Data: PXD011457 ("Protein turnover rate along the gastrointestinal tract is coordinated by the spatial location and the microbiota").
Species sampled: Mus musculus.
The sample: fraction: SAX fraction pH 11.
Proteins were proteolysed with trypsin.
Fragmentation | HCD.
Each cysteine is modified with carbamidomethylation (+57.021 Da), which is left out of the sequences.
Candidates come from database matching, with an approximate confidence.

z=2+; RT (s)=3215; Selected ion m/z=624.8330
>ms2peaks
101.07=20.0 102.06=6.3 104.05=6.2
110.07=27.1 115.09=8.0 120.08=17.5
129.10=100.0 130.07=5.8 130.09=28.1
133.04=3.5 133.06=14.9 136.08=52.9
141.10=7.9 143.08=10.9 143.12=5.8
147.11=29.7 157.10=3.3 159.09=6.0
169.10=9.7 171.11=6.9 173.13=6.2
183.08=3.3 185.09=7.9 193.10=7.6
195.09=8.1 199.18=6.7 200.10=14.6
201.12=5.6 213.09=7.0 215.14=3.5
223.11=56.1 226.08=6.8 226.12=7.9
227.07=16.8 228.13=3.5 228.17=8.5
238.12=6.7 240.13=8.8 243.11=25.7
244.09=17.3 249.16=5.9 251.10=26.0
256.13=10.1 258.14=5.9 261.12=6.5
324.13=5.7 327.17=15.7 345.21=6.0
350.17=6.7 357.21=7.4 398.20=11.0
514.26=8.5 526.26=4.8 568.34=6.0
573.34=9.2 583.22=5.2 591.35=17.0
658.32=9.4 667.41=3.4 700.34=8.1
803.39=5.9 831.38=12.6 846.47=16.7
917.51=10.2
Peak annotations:
m/z 133.06: y1
m/z 261.12: y2
m/z 658.32: y7
m/z 251.10: b2
m/z 350.17: b3
m/z 591.35: b5
m/z 846.47: b8
m/z 917.51: b9
m/z 243.11: y2-H2O
m/z 244.09: y2-NH3
m/z 573.34: b5-H2O
m/z 223.11: a2
m/z 238.12: internal-PSA-H2O
m/z 256.13: internal-PSA
m/z 327.17: internal-PSAA
m/z 398.20: internal-PSAAA
m/z 526.26: internal-PSAAAQ
m/z 101.07: Imm-Q
m/z 136.08: Imm-Y
Interpretation: SYVKLPSAAAQN
Match probability: 0.99
Mods: none
Calculated monoisotopic mass: 1247.6510 Da
Intensity explained: 41%
Species: Mus musculus
Observed mass: 1247.651 Da
Stretches of unproven order: S1-Y2, K4-L5, P6-A8